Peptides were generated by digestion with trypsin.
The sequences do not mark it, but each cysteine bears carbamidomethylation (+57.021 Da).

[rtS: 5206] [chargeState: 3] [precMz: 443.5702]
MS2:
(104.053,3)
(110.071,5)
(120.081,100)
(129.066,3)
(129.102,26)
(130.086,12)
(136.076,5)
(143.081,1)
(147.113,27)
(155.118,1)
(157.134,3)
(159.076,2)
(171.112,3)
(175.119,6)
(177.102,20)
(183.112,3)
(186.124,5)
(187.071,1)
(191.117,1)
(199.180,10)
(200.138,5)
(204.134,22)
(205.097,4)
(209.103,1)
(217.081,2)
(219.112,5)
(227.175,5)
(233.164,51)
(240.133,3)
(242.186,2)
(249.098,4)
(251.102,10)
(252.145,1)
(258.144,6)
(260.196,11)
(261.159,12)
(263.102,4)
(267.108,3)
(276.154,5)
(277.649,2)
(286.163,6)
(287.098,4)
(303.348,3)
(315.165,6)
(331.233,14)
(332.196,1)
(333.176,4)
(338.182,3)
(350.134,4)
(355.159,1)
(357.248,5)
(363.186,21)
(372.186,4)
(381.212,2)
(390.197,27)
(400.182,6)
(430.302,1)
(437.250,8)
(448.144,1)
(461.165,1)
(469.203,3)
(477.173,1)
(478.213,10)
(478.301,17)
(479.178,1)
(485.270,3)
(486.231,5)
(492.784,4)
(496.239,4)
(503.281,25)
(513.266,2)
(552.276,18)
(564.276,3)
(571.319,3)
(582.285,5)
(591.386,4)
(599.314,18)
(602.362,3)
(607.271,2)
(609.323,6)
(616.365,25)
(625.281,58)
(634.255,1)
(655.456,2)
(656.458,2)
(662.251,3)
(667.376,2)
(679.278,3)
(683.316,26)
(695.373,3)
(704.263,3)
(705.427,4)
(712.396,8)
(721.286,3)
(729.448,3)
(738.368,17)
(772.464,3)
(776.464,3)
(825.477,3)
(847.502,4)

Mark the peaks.
110.071 imm(H), 120.081 imm(F), 129.102 y1-H2O, 130.086 y1-NH3, 147.113 y1, 242.186 y2-H2O, 260.196 y2, 331.233 y3, 332.196 internal-LFA, 478.301 y4, 492.784 y9^2+, 591.386 y5, 599.314 y11-NH3^2+, 705.427 y6, 721.286 b7-NH3, 776.464 y7, 847.502 y8

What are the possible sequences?
NTEHAANLFALK
Certainty: 0.99
Not ruled out: n/a

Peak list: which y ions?
y1, y2, y3, y4, y5, y6, y7, y8 and y9.